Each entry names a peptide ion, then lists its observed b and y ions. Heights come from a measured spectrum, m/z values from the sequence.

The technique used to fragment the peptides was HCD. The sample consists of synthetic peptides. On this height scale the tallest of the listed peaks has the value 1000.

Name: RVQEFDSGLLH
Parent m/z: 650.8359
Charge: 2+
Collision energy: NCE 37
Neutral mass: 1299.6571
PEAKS
156.08 ... 1000 [y1]
269.16 ... 130 [y2]
384.24 ... 20 [b3]
513.28 ... 40 [b4]
526.30 ... 10 [y5]
660.35 ... 20 [b5]
775.37 ... 120 [b6]
919.43 ... 100 [b8]
1032.51 ... 70 [b9]
1145.59 ... 20 [b10]
$$$$

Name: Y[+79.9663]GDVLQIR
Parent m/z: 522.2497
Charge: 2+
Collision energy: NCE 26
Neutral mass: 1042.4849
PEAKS
175.12 ... 250 [y1]
288.20 ... 330 [y2]
301.06 ... 570 [b2]
416.09 ... 360 [b3]
416.26 ... 640 [y3]
515.15 ... 170 [b4]
529.35 ... 1000 [y4]
628.24 ... 110 [b5]
628.41 ... 340 [y5]
743.44 ... 210 [y6]
756.30 ... 80 [b6]
800.46 ... 200 [y7]
869.38 ... 30 [b7]
$$$$

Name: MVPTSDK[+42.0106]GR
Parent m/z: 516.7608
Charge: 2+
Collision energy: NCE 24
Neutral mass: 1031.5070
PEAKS
231.12 ... 80 [b2]
401.71 ... 1000 [y7++]
517.27 ... 100 [y4]
604.30 ... 40 [y5]
705.35 ... 30 [y6]
802.41 ... 260 [y7]
$$$$

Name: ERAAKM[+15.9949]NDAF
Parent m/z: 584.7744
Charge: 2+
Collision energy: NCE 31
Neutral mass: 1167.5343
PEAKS
166.09 ... 210 [y1]
237.12 ... 150 [y2]
286.15 ... 150 [b2]
357.19 ... 60 [b3]
409.20 ... 300 [b7++]
428.23 ... 340 [b4]
466.72 ... 1000 [b8++]
502.23 ... 830 [b9++]
520.25 ... 260 [y9++]
556.32 ... 440 [b5]
703.36 ... 150 [b6]
741.32 ... 50 [y6]
817.40 ... 180 [b7]
932.43 ... 70 [b8]
$$$$

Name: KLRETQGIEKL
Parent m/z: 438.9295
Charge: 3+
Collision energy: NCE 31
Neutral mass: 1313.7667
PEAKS
132.10 ... 900 [y1]
260.20 ... 1000 [y2]
314.69 ... 350 [b5++]
378.72 ... 100 [b6++]
389.24 ... 400 [y3]
407.23 ... 500 [b7++]
463.77 ... 550 [b8++]
502.32 ... 100 [y4]
527.33 ... 100 [b4]
528.30 ... 500 [b9++]
537.30 ... 700 [y9++]
559.34 ... 500 [y5]
592.34 ... 150 [b10++]
593.84 ... 700 [y10++]
756.44 ... 200 [b6]
813.46 ... 950 [b7]
926.54 ... 350 [b8]
1055.58 ... 550 [b9]
$$$$

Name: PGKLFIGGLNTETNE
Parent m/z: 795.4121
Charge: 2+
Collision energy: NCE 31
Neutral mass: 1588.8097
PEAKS
148.06 ... 200 [y1]
155.08 ... 130 [b2]
262.10 ... 730 [y2]
283.18 ... 770 [b3]
363.15 ... 570 [y3]
396.26 ... 540 [b4]
543.33 ... 800 [b5]
614.34 ... 220 [b12++]
656.41 ... 1000 [b6]
664.86 ... 120 [b13++]
713.43 ... 220 [b7]
721.89 ... 170 [b14++]
770.46 ... 160 [b8]
883.54 ... 300 [b9]
997.58 ... 220 [b10]
1227.67 ... 240 [b12]
1328.72 ... 190 [b13]
$$$$

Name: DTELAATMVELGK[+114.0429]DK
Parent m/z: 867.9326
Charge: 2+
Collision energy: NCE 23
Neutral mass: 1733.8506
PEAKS
147.11 ... 60 [y1]
262.14 ... 150 [y2]
346.12 ... 490 [b3]
459.21 ... 460 [b4]
504.28 ... 150 [y3]
530.25 ... 610 [b5]
561.30 ... 560 [y4]
601.28 ... 500 [b6]
603.31 ... 20 [y10++]
638.83 ... 70 [y11++]
674.38 ... 330 [y5]
695.37 ... 240 [y12++]
702.33 ... 380 [b7]
759.90 ... 220 [y13++]
803.43 ... 610 [y6]
810.42 ... 70 [y14++]
833.37 ... 170 [b8]
902.49 ... 850 [y7]
932.44 ... 270 [b9]
1033.53 ... 690 [y8]
1061.48 ... 180 [b10]
1134.58 ... 960 [y9]
1174.57 ... 110 [b11]
1205.62 ... 1000 [y10]
1231.59 ... 60 [b12]
1276.66 ... 740 [y11]
1389.74 ... 90 [y12]
1473.73 ... 50 [b13]
1588.75 ... 40 [b14]
$$$$

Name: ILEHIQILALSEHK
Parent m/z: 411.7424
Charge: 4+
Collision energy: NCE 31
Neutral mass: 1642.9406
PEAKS
142.59 ... 10 [y2++]
147.11 ... 60 [y1]
227.18 ... 80 [b2]
250.63 ... 60 [y4++]
284.17 ... 500 [y2]
307.17 ... 90 [y5++]
342.69 ... 50 [y6++]
367.71 ... 130 [b6++]
399.23 ... 60 [y7++]
413.21 ... 100 [y3]
424.26 ... 40 [b7++]
430.25 ... 20 [y11+++]
455.77 ... 20 [y8++]
493.28 ... 220 [b4]
500.25 ... 780 [y4]
510.96 ... 30 [y13+++]
606.36 ... 60 [b5]
613.33 ... 520 [y5]
644.87 ... 50 [y11++]
684.37 ... 1000 [y6]
709.39 ... 10 [y12++]
734.42 ... 830 [b6]
797.45 ... 240 [y7]
847.50 ... 310 [b7]
910.54 ... 40 [y8]
960.59 ... 30 [b8]
1031.62 ... 10 [b9]
1038.59 ... 20 [y9]
1151.68 ... 20 [y10]
$$$$

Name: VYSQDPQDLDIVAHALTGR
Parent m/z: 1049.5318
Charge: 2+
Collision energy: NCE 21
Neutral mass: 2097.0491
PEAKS
175.12 ... 40 [y1]
232.14 ... 60 [y2]
263.14 ... 50 [b2]
333.19 ... 90 [y3]
446.27 ... 100 [y4]
478.23 ... 30 [b4]
517.31 ... 190 [y5]
593.26 ... 520 [b5]
654.37 ... 170 [y6]
725.41 ... 230 [y7]
753.41 ... 1000 [y14++]
810.92 ... 140 [y15++]
818.37 ... 50 [b7]
824.47 ... 200 [y8]
874.95 ... 40 [y16++]
918.47 ... 420 [y17++]
933.39 ... 140 [b8]
937.56 ... 150 [y9]
1046.48 ... 80 [b9]
1052.58 ... 150 [y10]
1161.51 ... 90 [b10]
1165.67 ... 190 [y11]
1274.59 ... 60 [b11]
1280.70 ... 50 [y12]
1373.66 ... 70 [b12]
1444.70 ... 50 [b13]
1505.81 ... 590 [y14]
1581.75 ... 70 [b14]
1620.83 ... 60 [y15]
1765.88 ... 30 [b16]
$$$$

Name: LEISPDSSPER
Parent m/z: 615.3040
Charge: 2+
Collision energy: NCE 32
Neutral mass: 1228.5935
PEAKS
175.12 ... 50 [y1]
243.13 ... 920 [b2]
356.22 ... 100 [b3]
394.18 ... 460 [y7++]
401.21 ... 70 [y3]
437.70 ... 110 [y8++]
443.25 ... 70 [b4]
488.25 ... 40 [y4]
575.28 ... 290 [y5]
690.31 ... 100 [y6]
787.36 ... 1000 [y7]
874.39 ... 760 [y8]
987.47 ... 590 [y9]
1116.52 ... 70 [y10]
$$$$